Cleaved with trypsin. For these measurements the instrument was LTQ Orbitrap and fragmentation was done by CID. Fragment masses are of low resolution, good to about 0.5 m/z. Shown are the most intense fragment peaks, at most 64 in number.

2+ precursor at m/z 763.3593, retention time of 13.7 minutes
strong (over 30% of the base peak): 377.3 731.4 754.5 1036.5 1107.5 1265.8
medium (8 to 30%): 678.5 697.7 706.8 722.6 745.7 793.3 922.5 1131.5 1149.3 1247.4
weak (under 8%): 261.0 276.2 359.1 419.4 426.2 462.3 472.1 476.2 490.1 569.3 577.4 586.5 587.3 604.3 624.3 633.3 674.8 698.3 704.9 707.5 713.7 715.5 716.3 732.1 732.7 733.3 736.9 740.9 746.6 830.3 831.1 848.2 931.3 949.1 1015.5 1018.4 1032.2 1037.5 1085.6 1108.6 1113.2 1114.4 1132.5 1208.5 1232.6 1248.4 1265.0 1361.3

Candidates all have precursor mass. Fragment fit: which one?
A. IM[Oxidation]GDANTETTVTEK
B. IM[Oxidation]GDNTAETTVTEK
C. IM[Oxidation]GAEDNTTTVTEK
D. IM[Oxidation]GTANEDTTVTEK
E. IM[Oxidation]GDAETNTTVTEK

It is D, IM[Oxidation]GTANEDTTVTEK. In terms of matched b and y ions, the counts are 14 for A, 15 for B, 15 for C, 21 for D and 14 for E.

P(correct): 0.99
Peak assignments: 276.2 y2, 377.3 y3, 476.2 y4, 577.4 y5, 678.5 y6, 793.3 y7, 922.5 y8, 1036.5 y9, 1107.5 y10, 1208.5 y11, 1265.8 y12, 633.3 y12²⁺, 706.8 y13²⁺, 261.0 b2, 419.4 b4, 490.1 b5, 604.3 b6, 848.2 b8, 1149.3 b11, 359.1 y3-H2O, 1018.4 y9-H2O, 1247.4 y12-H2O, 697.7 y13-H2O²⁺, 472.1 b5-H2O, 716.3 b7-NH3, 830.3 b8-H2O, 931.3 b9-H2O, 1131.5 b11-H2O, 1232.6 b12-H2O, 462.3 a5, 754.5 precursor-H2O²⁺, 1037.5 y9 M+1, 1108.6 y10 M+1, 1248.4 y12-H2O M+1